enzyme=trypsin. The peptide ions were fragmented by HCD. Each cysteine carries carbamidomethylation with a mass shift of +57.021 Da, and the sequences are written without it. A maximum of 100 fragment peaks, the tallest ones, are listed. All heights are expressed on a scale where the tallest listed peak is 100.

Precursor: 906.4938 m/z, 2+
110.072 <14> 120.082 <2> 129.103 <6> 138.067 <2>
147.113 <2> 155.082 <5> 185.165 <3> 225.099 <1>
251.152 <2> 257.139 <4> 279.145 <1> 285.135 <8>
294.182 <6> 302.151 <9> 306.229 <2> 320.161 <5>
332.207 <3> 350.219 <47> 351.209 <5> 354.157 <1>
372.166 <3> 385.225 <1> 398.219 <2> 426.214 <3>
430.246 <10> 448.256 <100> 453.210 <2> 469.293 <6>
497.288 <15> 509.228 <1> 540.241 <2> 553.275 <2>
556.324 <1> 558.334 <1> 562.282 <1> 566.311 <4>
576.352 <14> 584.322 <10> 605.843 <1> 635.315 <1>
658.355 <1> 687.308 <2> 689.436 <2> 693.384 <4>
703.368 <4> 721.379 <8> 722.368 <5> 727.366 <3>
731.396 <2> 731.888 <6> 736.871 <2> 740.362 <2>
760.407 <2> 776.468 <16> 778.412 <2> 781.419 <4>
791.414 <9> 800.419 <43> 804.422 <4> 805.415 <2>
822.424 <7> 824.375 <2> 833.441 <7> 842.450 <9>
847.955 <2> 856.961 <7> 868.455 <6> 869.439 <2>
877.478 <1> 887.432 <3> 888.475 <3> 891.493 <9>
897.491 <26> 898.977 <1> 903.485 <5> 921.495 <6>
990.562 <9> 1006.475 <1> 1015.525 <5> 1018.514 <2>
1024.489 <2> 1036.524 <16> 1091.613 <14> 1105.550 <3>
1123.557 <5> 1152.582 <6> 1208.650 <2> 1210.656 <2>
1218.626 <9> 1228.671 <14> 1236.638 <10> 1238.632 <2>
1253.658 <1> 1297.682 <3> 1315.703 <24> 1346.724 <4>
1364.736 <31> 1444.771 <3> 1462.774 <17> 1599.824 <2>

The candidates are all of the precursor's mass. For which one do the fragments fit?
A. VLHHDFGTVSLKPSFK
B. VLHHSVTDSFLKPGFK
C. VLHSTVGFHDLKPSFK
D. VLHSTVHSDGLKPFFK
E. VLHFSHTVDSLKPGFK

E, i.e. VLHFSHTVDSLKPGFK.

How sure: 0.99
Assignments:
- immonium H, 110.072
- immonium F, 120.082
- y1-H2O, 129.103
- y1, 147.113
- int. PG, 155.082
- a2, 185.165
- int. SH, 225.099
- int. LH, 251.152
- int. HF-CO, 257.139
- int. HF, 285.135
- y2, 294.182
- int. PGF, 302.151
- b3-H2O, 332.207
- b3, 350.219
- int. HFS-H2O, 354.157
- int. HFS, 372.166
- int. LHF, 398.219
- y4-H2O, 430.246
- y4, 448.256
- int. HTVD, 453.210
- a4, 469.293
- b4, 497.288
- int. HFSH, 509.228
- b10-H2O 2+, 553.275
- a5, 556.324
- b10 2+, 562.282
- b5-H2O, 566.311
- y5, 576.352
- b5, 584.322
- y12 2+, 658.355
- y6, 689.436
- a6, 693.384
- b6-H2O, 703.368
- b6, 721.379
- b13 2+, 731.396
- y13 2+, 731.888
- y7, 776.468
- y14-H2O 2+, 791.414
- y14 2+, 800.419
- b7-H2O, 804.422
- b7, 822.424
- b15 2+, 833.441
- y15-H2O 2+, 847.955
- y15 2+, 856.961
- y8, 891.493
- p-H2O 2+, 897.491
- b8-H2O, 903.485
- b8, 921.495
- y9, 990.562
- b9-H2O, 1018.514
- b9, 1036.524
- y10, 1091.613
- b10-H2O, 1105.550
- b10, 1123.557
- a11, 1208.650
- y11-H2O, 1210.656
- b11-H2O, 1218.626
- y11, 1228.671
- b11, 1236.638
- y12-H2O, 1297.682
- y12, 1315.703
- b12-H2O, 1346.724
- b12, 1364.736
- b13-NH3, 1444.771
- y13, 1462.774
- y14, 1599.824